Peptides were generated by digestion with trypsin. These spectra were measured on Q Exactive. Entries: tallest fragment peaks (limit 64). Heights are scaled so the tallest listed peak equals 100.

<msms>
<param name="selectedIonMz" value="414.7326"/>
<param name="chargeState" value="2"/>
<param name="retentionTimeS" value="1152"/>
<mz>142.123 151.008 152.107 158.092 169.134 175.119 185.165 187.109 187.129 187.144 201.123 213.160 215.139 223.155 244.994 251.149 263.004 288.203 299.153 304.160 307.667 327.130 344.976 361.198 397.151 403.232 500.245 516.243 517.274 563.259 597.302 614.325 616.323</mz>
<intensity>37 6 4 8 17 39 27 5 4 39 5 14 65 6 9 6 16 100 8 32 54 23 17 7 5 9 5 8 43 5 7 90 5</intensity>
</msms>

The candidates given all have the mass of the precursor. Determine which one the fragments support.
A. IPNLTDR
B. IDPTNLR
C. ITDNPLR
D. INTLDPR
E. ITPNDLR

E fits best. How many b and y ions match? 1 for A, 2 for B, 5 for C, 1 for D and 7 for E.

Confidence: 99%
Assigned peaks: y_1 (175.12), y_2 (288.20), y_3 (403.23), y_4 (517.27), y_5 (614.33), y_5++ (307.67), b_2 (215.14), y_1-NH3 (158.09), y_4-NH3 (500.25), y_5-NH3 (597.30), y_5-NH3++ (299.15), a_2 (187.14), PND internal (327.13)